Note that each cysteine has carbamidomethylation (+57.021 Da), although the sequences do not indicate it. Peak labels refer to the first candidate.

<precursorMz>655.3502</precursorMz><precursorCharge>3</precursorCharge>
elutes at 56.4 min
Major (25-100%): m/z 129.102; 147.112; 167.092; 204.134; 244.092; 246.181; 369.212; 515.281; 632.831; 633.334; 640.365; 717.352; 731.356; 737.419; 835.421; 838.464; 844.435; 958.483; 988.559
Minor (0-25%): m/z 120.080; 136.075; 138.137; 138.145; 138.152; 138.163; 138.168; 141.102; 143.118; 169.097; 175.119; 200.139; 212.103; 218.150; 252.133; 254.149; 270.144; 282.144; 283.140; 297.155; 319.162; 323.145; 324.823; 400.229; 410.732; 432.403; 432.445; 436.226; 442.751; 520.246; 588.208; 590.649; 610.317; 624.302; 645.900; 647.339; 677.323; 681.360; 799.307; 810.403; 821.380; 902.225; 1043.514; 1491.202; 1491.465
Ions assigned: 147.112 -> y1 +K; 246.181 -> y2 +V; 640.365 -> y6; 737.419 -> y7 +P; 369.212 -> y7²⁺; 838.464 -> y8 +T; 731.356 -> b7; 844.435 -> b8 +I; 958.483 -> b9 +N; 129.102 -> y1-H2O; 410.732 -> y8-H2O²⁺; 252.133 -> int PAT-H2O; 270.144 -> int PAT; 283.140 -> int NPA
Assignment: KVEADSTINPATPPPAEVK
Confidence in the match: probable
Modified residues: none; Backbone bonds with an ion: 8 of 18; Residues the ladder does not order: K1-T7, P10-A11, P14-E17

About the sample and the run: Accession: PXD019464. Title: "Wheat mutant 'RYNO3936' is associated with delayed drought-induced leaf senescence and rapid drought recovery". Derived from Triticum aestivum. Sample conditions: material: leaf. Digestion was done with trypsin. The instrument used was Orbitrap Fusion.